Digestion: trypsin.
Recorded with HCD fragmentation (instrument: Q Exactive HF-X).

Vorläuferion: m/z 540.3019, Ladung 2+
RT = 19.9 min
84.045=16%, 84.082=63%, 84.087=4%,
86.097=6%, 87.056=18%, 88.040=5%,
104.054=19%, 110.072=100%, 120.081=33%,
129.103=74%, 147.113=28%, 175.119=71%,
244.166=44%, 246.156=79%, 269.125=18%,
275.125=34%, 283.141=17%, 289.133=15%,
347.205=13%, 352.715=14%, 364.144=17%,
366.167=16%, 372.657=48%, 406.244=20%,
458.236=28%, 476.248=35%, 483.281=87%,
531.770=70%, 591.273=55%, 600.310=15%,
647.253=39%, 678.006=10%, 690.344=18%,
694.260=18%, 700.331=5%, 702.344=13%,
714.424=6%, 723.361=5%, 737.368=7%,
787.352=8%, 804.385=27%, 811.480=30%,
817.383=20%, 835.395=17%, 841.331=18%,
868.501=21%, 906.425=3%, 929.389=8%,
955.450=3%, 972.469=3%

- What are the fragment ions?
  - 147.113: y(1)
- 244.166: y(2)
- 714.424: y(6)
- 811.480: y(7)
- 406.244: y(7) 2+
- 868.501: y(8)
- 483.281: y(9) 2+
- 269.125: b(4)
- 737.368: b(8)
- 129.103: y(1)-H2O
- 87.056: a(2)
- 84.045: immonium Q-NH3
- 84.082: immonium K-NH3

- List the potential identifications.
  GGPGPSQRVPK (confident, 99%)
Probable second peptide in the scan: HHENEPANVDEATR [z=3] - y(1) 175.119, b(2) 275.125, y(3) 347.205, y(4) 476.248, y(5) 591.273, b(5) 647.253, y(6) 690.344, y(7) 804.385, b(8) 929.389